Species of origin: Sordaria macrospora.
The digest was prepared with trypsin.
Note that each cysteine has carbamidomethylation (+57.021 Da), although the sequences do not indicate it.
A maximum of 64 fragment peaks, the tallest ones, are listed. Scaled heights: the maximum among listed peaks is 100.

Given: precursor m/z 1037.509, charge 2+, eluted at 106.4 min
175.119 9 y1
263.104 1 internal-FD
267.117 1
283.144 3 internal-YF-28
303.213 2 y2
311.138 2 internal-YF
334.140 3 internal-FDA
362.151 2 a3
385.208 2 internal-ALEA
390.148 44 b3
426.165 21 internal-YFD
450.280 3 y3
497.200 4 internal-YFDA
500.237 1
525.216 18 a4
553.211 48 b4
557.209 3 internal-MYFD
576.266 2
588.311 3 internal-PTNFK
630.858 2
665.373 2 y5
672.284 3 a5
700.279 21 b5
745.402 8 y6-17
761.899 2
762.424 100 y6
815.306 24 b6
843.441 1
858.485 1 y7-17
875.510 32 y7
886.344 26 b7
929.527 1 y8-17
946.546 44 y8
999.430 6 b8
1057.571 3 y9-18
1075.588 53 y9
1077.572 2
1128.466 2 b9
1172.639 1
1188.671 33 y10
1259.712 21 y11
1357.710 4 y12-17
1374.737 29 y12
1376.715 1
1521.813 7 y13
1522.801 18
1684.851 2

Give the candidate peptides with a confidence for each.
[-17.0265]-QFMYFDALEALPTNFKR
Est. probability: 99%

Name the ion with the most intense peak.
m/z 762.424 represents y6, namely the last 6 residues (PTNFKR), charge 1+.